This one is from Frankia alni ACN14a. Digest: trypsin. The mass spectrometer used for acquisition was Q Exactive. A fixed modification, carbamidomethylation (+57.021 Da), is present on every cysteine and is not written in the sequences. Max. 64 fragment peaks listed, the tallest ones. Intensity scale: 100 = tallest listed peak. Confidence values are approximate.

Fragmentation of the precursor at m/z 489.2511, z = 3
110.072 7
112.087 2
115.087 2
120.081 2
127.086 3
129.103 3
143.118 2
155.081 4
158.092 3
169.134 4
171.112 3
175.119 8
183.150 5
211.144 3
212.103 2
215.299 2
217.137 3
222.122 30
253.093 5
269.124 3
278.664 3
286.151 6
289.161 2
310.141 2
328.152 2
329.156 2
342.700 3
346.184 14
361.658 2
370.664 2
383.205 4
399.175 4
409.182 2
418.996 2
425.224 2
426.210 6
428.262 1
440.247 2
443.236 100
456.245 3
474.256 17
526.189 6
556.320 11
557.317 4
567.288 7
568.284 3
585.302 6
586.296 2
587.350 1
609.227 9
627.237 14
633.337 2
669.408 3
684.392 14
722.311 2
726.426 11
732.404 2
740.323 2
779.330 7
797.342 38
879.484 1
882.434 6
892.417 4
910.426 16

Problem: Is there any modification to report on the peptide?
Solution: Nope.

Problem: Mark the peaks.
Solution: {"y(1) +R": 175.12, "y(3) +GG": 289.16, "y(4) +G": 346.18, "y(5) +P": 443.24, "y(5)++": 222.12, "y(6) +L": 556.32, "y(6)++": 278.66, "y(7) +L": 669.41, "y(8) +G": 726.43, "b(2) +HD": 253.09, "b(5) +SAD": 526.19, "b(6) +T": 627.24, "b(7) +L": 740.32, "b(7)++": 370.66, "b(8) +G": 797.34, "b(8)++": 399.18, "b(9) +L": 910.43, "y(1)-NH3": 158.09, "y(4)-NH3": 329.16, "y(5)-NH3": 426.21, "b(6)-H2O": 609.23, "b(7)-H2O": 722.31, "b(7)-H2O++": 361.66, "b(8)-H2O": 779.33, "b(9)-H2O": 892.42, "a(9)": 882.43, "internal-PG-CO": 127.09, "internal-LG-CO": 143.12, "internal-PG": 155.08, "internal-LG": 171.11, "internal-LP-CO": 183.15, "internal-LP": 211.14, "internal-PGG": 212.10, "internal-PGGG": 269.12, "Imm-H": 110.07, "Imm-R-NH3": 112.09}

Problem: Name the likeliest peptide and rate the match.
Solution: HDSADTLGLLPGGGR
Est. probability: 99%